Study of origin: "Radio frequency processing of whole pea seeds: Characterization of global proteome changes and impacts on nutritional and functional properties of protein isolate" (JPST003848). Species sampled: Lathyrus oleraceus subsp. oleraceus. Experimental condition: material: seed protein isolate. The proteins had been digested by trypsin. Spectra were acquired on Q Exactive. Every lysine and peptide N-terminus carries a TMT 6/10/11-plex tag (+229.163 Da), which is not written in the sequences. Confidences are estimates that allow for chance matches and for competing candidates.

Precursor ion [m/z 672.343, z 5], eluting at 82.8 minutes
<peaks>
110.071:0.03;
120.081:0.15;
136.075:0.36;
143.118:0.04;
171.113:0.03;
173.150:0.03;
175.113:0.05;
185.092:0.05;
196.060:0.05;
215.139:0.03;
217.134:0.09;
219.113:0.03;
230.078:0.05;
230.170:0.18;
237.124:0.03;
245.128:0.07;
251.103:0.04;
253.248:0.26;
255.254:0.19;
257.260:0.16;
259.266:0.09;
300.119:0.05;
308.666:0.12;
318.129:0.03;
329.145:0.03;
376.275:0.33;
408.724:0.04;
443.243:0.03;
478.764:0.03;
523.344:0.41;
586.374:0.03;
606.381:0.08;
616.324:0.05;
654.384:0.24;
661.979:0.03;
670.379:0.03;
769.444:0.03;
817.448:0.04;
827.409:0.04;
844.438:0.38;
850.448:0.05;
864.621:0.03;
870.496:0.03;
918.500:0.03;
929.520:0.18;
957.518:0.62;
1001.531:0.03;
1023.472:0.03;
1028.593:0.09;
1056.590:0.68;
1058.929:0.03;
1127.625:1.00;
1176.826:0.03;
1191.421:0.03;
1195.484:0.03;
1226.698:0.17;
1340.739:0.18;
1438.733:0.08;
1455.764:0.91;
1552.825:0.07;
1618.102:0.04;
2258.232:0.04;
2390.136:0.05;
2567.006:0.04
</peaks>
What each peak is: 1127.63 = b8; 1455.76 = b11; 1056.59 = b7; 957.52 = b6; 523.34 = y2; 844.44 = b5; 136.08 = imm. Y; 376.28 = y1; 654.38 = y3; 1340.74 = b10; 929.52 = a6; 230.17 = intact tag; 1226.70 = b9; 120.08 = imm. F; 308.67 = b3(2+); 1028.59 = a7; 217.13 = int(PF-CO); 1438.73 = b11-NH3; 1552.83 = b12; 245.13 = int(PF); 230.08 = int(ND); 850.45 = b13(2+); 300.12 = int(TTD-H2O); 616.32 = b3; 827.41 = b5-NH3; 817.45 = y4; 143.12 = int(VA-CO); 171.11 = int(VA); 918.50 = y5; 215.14 = int(IT); 1001.53 = y6-CH4SO; 318.13 = int(TTD); 329.15 = int(VND)
Shortlist:
1. RDDVELVAVNDPFITTDYM(+15.99)TYMFK (0.99)
Mods: oxidation on M19 | Chemical formula: C146[13C]8H235N31[15N]2O46S2 | Share of listed intensity explained: 81% | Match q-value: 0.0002 | Measured neutral mass: 3356.679 Da